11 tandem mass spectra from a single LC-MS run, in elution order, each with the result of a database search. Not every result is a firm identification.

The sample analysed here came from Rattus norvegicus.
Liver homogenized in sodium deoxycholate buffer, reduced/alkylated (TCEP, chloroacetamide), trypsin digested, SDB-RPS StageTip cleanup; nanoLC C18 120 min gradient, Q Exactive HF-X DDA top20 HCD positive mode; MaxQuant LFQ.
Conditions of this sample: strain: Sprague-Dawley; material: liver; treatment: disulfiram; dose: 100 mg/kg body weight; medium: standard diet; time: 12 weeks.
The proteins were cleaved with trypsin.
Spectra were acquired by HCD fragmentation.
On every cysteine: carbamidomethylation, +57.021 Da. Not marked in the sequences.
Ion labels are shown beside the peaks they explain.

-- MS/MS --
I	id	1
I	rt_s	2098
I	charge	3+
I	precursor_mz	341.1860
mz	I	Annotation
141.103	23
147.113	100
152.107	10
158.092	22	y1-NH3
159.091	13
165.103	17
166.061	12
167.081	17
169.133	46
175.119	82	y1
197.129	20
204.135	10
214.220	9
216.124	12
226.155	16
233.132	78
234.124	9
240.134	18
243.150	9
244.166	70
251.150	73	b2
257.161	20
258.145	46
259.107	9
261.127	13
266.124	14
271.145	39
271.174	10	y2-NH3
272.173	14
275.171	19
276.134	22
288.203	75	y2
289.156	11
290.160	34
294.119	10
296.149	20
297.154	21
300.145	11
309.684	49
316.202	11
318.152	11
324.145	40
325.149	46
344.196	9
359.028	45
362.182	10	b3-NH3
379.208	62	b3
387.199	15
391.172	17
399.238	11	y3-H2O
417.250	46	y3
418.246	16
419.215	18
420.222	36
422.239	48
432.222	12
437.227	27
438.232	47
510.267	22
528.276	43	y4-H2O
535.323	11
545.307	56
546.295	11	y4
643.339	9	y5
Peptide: LHQPEEIR - 99%

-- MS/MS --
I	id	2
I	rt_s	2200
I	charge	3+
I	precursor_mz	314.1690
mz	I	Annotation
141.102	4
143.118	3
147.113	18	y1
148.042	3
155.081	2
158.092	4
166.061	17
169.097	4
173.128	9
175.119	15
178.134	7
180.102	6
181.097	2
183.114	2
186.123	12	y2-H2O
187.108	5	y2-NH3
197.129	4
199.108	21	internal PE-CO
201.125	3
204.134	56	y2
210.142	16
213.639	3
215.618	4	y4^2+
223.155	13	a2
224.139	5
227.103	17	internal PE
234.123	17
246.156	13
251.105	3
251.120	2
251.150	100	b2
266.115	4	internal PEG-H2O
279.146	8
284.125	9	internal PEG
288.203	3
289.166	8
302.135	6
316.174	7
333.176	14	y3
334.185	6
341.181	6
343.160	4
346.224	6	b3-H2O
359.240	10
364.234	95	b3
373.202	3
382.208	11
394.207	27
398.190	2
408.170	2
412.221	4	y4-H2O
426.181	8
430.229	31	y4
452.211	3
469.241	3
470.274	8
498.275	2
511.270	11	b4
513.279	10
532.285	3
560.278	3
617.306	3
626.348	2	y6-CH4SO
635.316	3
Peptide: LHLM[Oxidation]PEGK - 99%

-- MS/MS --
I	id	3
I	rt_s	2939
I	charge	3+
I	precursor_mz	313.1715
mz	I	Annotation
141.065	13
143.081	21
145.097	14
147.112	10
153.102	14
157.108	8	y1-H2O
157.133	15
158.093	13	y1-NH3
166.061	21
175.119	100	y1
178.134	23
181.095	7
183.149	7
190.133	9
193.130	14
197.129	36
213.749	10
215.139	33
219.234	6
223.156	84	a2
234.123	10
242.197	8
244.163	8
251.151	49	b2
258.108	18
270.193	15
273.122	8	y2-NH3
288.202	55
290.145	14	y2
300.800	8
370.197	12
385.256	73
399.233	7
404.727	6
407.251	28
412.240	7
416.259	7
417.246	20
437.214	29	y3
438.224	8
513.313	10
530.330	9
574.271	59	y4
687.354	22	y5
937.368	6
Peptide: LHIHFDR - 99%

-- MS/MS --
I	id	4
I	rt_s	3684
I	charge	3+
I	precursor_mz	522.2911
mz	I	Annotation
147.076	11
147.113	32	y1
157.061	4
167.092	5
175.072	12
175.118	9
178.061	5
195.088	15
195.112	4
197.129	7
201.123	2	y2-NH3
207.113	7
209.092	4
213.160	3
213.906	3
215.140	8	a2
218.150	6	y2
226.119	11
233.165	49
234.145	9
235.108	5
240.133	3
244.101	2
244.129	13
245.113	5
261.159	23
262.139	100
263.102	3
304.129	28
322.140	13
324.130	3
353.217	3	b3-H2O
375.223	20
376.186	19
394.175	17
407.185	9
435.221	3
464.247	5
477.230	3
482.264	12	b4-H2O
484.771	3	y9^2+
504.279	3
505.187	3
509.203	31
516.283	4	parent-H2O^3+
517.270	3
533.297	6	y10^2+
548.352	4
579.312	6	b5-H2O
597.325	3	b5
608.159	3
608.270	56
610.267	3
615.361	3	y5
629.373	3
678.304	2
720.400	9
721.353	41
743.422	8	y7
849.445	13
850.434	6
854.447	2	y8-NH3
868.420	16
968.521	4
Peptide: ELKEPPQGAHFLAK - 90%
Likely co-fragmented peptide: SSFLVDCSK (2+, m/z 521.75): 175.072 is b2 | 234.145 is y2 | 322.140 is b3 | 394.175 is y3 | 435.221 is b4 | 509.203 is y4 | 608.270 is y5 | 721.353 is y6 | 868.420 is y7

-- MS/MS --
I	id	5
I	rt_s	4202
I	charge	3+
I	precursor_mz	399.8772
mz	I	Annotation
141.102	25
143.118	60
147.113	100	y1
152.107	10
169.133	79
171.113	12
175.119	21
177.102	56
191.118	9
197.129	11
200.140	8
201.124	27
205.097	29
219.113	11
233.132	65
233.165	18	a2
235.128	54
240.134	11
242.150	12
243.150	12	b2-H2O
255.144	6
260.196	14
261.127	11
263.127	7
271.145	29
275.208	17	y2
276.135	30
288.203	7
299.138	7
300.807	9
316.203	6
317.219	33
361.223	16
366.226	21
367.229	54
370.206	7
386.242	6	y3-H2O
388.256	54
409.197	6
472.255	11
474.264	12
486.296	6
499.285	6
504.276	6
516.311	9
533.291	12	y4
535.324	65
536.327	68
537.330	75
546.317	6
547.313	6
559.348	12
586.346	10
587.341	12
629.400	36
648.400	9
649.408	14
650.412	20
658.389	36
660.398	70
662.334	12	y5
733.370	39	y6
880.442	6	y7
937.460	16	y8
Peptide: IFGFAEEEKK - 99%

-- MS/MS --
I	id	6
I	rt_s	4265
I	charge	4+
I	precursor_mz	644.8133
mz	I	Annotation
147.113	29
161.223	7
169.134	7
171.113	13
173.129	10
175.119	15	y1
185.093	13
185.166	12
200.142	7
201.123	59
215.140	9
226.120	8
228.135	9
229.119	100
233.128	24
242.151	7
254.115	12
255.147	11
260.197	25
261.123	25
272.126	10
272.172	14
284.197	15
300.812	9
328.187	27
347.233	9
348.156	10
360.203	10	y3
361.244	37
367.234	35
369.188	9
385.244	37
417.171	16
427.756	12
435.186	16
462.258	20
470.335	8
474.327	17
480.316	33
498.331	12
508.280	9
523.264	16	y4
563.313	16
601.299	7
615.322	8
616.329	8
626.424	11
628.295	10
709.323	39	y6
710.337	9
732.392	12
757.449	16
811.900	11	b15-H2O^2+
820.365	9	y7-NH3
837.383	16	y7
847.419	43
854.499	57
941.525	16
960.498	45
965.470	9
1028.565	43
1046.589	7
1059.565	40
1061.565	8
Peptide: STQTVAVHHPQYGFSVQGEYQGR - 60%

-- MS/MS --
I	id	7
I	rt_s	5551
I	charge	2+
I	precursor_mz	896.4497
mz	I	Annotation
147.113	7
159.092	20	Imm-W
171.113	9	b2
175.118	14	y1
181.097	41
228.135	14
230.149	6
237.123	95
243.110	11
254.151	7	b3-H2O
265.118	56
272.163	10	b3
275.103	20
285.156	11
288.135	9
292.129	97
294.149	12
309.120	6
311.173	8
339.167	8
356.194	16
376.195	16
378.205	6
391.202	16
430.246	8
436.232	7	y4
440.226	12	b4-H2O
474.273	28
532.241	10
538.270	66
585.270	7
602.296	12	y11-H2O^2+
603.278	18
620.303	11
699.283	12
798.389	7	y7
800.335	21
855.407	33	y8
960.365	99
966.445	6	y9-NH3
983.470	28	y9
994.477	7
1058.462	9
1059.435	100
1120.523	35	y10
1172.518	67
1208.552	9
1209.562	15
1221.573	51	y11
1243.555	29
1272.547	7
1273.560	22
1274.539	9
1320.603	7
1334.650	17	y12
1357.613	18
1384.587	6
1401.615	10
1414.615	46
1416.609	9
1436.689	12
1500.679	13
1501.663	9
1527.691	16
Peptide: VATWLTHQGSFQGGFR - 99%
Likely co-fragmented peptide: TYLGNALVCTCYGGSR (2+, m/z 896.41): 265.118 is b2 | 376.195 is y4 | 378.205 is b3 | 620.303 is b6 | 699.283 is y6 | 800.335 is y7 | 960.365 is y8 | 1059.435 is y9 | 1172.518 is y10 | 1243.555 is y11 | 1414.615 is y13

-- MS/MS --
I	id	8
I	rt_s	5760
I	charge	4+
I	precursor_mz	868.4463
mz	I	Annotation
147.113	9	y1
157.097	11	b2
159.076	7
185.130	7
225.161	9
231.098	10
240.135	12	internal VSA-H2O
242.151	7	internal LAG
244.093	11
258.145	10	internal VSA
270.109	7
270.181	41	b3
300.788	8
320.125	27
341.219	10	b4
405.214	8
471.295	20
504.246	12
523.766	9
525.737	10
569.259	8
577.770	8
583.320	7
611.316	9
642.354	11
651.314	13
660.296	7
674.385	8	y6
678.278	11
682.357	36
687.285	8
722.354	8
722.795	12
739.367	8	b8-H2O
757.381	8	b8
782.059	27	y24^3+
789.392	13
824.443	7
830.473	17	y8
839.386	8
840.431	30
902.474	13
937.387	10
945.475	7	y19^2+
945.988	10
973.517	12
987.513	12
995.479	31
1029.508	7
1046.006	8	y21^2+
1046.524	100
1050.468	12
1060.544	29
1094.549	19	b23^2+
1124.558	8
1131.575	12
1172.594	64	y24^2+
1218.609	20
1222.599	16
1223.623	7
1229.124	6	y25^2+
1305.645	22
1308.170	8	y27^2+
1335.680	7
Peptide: GVLAGETEVSALPGVNSPGHVESAGSTHGVALQQSK - 90%
Likely co-fragmented peptide: FGDLSSASAIM[Oxidation]GNPQVK (2+, m/z 869.43): 320.125 is b3 | 471.295 is y4 | 642.354 is y6 | 789.392 is y7 | 902.474 is y8 | 973.517 is y9 | 1060.544 is y10 | 1218.609 is y12 | 1305.645 is y13

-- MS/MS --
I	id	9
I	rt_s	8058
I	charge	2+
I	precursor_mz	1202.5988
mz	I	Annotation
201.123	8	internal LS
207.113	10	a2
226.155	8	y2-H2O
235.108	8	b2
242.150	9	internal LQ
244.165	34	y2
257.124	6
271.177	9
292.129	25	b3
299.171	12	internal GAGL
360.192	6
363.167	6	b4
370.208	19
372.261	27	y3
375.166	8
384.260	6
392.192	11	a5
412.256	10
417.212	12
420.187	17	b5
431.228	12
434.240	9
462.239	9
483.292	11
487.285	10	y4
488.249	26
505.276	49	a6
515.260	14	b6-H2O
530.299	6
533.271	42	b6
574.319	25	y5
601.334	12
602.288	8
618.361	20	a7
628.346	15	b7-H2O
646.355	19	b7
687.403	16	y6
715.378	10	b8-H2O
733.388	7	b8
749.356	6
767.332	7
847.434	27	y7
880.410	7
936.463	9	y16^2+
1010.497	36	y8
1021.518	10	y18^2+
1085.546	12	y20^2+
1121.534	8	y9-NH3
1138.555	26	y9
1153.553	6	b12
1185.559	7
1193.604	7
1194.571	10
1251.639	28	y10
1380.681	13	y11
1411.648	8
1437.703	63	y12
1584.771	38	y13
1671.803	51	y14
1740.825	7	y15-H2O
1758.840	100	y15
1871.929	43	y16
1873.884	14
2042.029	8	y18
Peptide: AYGAGLLSSFGELQYCLSDKPK - 99%

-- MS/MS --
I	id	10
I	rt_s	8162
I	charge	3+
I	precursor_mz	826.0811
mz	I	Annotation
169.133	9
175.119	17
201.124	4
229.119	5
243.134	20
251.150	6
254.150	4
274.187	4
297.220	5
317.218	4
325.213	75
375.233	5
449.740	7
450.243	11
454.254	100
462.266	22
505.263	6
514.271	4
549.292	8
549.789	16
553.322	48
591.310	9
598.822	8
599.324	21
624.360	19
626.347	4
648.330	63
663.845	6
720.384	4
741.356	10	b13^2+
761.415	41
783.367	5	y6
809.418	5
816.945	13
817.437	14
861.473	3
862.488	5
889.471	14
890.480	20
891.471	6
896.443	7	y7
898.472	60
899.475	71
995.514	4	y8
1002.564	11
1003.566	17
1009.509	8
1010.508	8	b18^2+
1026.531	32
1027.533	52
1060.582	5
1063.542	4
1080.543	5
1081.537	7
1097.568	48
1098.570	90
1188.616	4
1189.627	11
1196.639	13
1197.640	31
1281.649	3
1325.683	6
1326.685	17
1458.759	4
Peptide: TM[Oxidation]SKLDFLSALEEVIDNPFYK - 50%

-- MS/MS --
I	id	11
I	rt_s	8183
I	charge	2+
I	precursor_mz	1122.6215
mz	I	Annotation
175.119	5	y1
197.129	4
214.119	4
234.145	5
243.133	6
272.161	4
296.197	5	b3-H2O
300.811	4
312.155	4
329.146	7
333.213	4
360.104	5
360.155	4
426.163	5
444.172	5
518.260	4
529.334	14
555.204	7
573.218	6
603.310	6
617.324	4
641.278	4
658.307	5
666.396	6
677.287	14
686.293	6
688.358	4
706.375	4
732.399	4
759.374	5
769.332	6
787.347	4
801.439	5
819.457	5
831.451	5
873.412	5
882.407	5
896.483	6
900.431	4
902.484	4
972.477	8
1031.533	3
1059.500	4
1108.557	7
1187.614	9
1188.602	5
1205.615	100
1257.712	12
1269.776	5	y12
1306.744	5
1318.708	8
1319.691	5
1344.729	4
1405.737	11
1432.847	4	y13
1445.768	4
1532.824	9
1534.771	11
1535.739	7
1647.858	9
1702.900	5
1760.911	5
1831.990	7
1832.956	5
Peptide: LVTM[Oxidation]STYYAAQLLLTLSALR - 60%